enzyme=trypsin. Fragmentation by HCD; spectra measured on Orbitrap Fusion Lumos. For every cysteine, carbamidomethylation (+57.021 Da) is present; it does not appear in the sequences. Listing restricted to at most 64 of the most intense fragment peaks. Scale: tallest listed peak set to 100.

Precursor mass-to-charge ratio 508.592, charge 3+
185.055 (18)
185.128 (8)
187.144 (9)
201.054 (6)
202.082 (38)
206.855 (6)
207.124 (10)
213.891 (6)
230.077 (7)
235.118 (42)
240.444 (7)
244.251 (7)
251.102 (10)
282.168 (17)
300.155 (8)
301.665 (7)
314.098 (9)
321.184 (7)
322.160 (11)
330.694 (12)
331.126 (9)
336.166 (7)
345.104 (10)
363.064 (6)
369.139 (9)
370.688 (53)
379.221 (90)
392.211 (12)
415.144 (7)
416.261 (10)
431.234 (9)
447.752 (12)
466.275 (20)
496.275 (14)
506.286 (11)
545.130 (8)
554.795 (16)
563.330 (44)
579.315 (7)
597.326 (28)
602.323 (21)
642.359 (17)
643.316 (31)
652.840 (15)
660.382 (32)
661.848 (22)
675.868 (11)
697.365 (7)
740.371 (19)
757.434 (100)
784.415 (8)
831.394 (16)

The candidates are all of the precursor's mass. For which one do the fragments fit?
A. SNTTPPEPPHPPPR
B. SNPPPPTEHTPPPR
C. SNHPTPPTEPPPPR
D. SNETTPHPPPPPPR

D - SNETTPHPPPPPPR. Matched b and y ions: 3 for A, 3 for B, 5 for C and 13 for D.

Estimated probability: 99%
Interpreted peaks: 757.434 [y7], 379.221 [y7++], 563.330 [y5], 235.118 [internal PH], 202.082 [b2], 660.382 [y6], 597.326 [y11++], 661.848 [y12++], 466.275 [y4], 185.055 [b2-NH3], 282.168 [y5++], 652.840 [y12-H2O++], 496.275 [y9++], 330.694 [y6++], 447.752 [y8++], 207.124 [internal PH-CO], 314.098 [b3-NH3], 331.126 [b3], 300.155 [internal TTP], 336.166 [internal TPH], 415.144 [b4-NH3]